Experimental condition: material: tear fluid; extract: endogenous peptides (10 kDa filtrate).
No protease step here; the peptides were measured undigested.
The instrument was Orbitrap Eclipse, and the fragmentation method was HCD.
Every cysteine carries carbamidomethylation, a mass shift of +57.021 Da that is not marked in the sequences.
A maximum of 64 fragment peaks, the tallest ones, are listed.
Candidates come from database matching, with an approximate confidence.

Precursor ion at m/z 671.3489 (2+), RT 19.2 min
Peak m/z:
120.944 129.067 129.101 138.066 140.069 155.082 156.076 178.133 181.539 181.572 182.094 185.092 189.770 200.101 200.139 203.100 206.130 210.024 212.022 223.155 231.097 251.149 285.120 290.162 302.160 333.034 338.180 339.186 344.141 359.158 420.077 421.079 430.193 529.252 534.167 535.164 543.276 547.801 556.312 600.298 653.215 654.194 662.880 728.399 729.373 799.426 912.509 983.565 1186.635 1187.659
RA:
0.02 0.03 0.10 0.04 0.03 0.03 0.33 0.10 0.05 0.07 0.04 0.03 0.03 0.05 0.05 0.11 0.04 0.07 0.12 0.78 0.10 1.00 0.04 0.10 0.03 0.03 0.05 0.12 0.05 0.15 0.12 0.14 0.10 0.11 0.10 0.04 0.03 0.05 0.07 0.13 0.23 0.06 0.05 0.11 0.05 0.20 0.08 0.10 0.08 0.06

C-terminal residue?
H (histidine).

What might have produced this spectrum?
TEQALAKAGKGMH
Confidence: very strong, 99%
Other possibilities: none

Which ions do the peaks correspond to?
- 138.066: y1-H2O
- 156.076: y1
- 203.100: a2
- 231.097: b2
- 344.141: y3
- 359.158: b3
- 430.193: b4
- 529.252: y5
- 543.276: b5
- 547.801: y11-NH3(2+)
- 556.312: y11(2+)
- 600.298: y6
- 728.399: y7
- 799.426: y8
- 912.509: y9
- 983.565: y10
- 1186.635: b12

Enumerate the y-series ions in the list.
y1, y3, y5, y6, y7, y8, y9, y10 and y11.